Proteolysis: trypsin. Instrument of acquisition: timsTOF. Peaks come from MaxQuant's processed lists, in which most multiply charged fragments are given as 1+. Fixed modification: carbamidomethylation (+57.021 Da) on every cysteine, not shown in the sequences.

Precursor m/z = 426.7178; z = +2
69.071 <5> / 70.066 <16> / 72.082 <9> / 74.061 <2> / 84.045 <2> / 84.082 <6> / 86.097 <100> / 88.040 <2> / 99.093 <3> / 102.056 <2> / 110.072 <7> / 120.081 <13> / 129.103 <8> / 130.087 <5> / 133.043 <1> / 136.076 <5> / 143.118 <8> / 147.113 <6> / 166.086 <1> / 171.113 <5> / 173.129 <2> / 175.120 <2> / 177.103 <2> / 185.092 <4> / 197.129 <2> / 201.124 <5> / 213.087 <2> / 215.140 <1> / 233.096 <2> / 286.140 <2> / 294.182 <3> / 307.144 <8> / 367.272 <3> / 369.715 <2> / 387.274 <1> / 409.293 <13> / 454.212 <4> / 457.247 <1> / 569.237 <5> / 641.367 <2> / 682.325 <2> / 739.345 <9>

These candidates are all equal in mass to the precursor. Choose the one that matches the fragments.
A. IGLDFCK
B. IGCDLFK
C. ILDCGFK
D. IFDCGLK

A fits best. In terms of matched b and y ions, the counts are 7 for A, 5 for B, 3 for C and 2 for D.

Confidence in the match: near certain, 99%
Peak assignments:
m/z 84.082: imm K-NH3
m/z 86.097: imm L/I
m/z 88.040: imm D
m/z 120.081: imm F
m/z 129.103: y1-H2O+
m/z 130.087: y1-NH3+
m/z 133.043: imm C(cam)
m/z 143.118: a2+
m/z 147.113: y1+
m/z 171.113: b2+
m/z 286.140: int GLD
m/z 307.144: y2+
m/z 454.212: y3+
m/z 569.237: y4+
m/z 682.325: y5+
m/z 739.345: y6+